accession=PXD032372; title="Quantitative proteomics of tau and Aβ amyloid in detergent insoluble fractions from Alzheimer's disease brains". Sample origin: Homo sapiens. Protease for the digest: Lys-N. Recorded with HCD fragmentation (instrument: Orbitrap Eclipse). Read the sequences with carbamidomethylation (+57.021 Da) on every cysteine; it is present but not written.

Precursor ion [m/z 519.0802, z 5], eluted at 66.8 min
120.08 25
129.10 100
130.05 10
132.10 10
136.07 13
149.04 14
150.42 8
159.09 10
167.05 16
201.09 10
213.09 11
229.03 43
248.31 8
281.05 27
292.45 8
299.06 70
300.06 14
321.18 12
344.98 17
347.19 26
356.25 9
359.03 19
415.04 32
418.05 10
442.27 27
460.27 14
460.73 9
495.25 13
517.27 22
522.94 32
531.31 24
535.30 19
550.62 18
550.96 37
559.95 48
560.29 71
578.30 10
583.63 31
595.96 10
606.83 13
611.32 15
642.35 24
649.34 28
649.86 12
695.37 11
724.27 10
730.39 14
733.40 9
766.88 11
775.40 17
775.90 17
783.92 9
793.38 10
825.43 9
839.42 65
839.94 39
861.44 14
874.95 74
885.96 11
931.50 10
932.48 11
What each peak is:
347.19  y3 +KEA
460.27  y4 +I
531.31  y5 +A
356.25  b6++
442.27  b8++ +GD
535.30  b10++ +AD
775.40  b14++
517.27  b14+++
839.42  b15++ +Q
559.95  b15+++
874.95  b16++ +A
583.63  b16+++
931.50  b17++ +L
201.09  y2-H2O
642.35  y6-NH3
321.18  y6-H2O++
766.88  b14-NH3++
560.29  b15+++ M+1
775.90  b14++ M+1
Hits:
#1 KRIVITGDADIDHDQALAQAIKEA | 90%
PTMs: none
Mass error: -2.6 ppm
Share of listed intensity explained: 40%
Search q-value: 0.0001
Precursor neutral mass: 2590.365 Da
Order not fixed by the main ion series: K1-T6, G7-D8, A9-D10, I11-D14, A18-Q19, K22-A24